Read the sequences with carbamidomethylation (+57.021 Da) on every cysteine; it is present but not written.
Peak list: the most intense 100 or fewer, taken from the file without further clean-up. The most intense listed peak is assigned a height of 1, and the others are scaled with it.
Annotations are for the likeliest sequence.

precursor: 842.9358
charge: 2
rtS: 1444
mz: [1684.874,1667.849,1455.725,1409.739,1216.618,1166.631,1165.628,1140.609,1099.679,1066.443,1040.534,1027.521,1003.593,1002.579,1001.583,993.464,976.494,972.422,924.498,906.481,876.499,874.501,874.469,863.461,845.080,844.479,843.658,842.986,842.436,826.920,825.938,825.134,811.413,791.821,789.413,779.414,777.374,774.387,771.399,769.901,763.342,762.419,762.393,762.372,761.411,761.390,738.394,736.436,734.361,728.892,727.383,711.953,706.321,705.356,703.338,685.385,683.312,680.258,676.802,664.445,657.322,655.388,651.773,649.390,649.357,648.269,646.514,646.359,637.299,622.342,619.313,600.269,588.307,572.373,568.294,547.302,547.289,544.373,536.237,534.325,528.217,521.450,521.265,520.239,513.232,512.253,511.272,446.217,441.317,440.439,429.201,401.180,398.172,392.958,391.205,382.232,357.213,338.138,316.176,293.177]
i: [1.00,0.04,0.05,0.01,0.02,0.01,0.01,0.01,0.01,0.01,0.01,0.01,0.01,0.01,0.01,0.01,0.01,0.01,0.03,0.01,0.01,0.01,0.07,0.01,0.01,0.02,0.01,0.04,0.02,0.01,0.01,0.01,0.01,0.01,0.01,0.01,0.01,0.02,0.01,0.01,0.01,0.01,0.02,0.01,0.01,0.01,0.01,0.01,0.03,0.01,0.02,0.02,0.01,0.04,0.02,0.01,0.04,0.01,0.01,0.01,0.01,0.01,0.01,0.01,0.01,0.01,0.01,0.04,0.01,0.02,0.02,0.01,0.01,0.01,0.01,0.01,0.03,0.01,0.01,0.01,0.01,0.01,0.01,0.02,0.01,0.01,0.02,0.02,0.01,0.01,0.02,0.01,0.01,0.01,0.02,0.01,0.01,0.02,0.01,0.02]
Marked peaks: 547.29: y5+, 646.36: y6+ +V, 761.39: y7+ +D, 874.47: y8+ +I, 1002.58: y9+ +K, 1165.63: y10+ +Y, 705.36: y12++ +DE, 391.21: b3+ +FKD, 520.24: b4+ +E, 683.31: b5+ +Y, 811.41: b6+ +K, 924.50: b7+ +I, 734.36: b12++, 769.90: b13++ +A, 906.48: b7-H2O+, 1684.87: precursor+
Match: FKDEYKIDVSQNAK (confidence 0.99)
Mods: none | Molecular formula: C75H117N19O25 | Mass error: +6.1 ppm | Bonds covered: 10 of 13 | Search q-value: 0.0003 | Observed mass: 1683.857 Da | Residues the ladder does not order: F1-K2, S10-N12

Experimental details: The biological source of the sample is Arabidopsis thaliana. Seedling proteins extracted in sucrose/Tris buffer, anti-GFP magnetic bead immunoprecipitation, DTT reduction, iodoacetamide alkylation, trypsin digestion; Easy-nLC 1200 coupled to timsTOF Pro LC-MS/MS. Sample details: material: seedlings; time: 10 days; extract: anti-GFP immunoprecipitation. The protease used was trypsin. MS instrument: timsTOF Pro | fragmentation: CID.